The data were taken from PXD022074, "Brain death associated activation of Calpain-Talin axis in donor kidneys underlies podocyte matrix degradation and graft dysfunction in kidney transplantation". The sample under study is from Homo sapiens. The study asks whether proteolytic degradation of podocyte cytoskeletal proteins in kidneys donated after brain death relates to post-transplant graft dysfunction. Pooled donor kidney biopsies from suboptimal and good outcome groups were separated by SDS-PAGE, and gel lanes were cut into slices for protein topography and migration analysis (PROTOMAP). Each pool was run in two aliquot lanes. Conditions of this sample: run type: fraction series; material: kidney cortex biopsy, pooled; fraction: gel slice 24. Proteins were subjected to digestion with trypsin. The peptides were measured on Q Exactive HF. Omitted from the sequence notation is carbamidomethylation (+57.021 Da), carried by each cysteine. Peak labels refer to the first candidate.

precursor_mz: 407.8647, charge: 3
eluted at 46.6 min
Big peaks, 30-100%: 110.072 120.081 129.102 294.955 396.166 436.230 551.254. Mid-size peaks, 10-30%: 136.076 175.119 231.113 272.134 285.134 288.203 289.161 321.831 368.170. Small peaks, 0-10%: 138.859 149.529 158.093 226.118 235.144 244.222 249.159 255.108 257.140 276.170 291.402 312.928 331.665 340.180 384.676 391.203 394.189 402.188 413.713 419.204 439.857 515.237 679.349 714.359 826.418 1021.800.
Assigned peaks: immonium H 110.072 | immonium F 120.081 | y(1)-NH3 158.093 | y(1) 175.119 | a(2) 231.113 | internal FH-CO 257.140 | y(2)-NH3 272.134 | internal FK 276.170 | internal FH 285.134 | y(2) 289.161 | y(7) 3+ 321.831 | y(5)-NH3 2+ 331.665 | y(5) 2+ 340.180 | a(3) 368.170 | b(6)-H2O 2+ 384.676 | b(3) 396.166 | precursor-NH3 3+ 402.188 | y(6) 2+ 413.713 | y(3)-NH3 419.204 | y(3) 436.230 | b(8)-H2O 2+ 515.237 | y(4) 551.254 | y(5) 679.349 | y(6) 826.418
Assignment: [-17.0265]-QFHFKDFNR (secure, 99%)
PTMs: cyclisation to pyroglutamate on the N-terminus | Chemical formula: C58H76N16O14 | Error: -0.3 ppm | Intensity explained: 73% | Cleavages seen: 7 of 8 | Protein match: Pterin-4-alpha-carbinolamine dehydratase (PCBD1, P61457)